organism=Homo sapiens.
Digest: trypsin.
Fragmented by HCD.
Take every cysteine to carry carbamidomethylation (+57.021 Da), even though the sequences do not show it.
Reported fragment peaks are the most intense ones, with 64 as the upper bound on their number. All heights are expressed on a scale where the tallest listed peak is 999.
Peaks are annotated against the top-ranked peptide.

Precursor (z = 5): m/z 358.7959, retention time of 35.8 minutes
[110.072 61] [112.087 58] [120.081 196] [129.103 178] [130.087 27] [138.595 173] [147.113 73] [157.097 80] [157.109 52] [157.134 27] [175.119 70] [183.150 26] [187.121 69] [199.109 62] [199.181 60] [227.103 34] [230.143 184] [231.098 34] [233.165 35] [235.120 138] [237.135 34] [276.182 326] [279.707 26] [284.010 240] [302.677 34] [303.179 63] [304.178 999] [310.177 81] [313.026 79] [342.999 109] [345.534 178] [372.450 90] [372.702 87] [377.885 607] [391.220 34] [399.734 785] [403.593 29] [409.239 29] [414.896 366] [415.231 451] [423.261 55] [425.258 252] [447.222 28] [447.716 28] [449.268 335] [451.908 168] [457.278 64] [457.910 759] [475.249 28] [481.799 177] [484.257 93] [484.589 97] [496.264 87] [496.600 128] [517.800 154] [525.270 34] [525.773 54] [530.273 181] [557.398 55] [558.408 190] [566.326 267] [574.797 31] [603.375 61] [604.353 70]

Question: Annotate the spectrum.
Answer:
175.119  y1 +R
230.143  y3++ +QR
399.734  y6++ +PLE
449.268  y7++ +V
517.800  y8++ +H
345.534  y8+++
566.326  y9++ +P
377.885  y9+++
496.264  y12+++ +PEE
304.178  b2 +RF
530.273  b4 +PE
447.222  b7++ +EPH
157.109  y1-H2O
391.220  y6-NH3++
276.182  a2
199.109  int. PE-CO
227.103  int. PE
235.120  int. PH
237.135  int. HV
110.072  imm. H
112.087  imm. R-NH3
120.081  imm. F
496.600  y12+++ iso1

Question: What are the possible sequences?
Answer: RFPEEPHVPLEQRR 0.99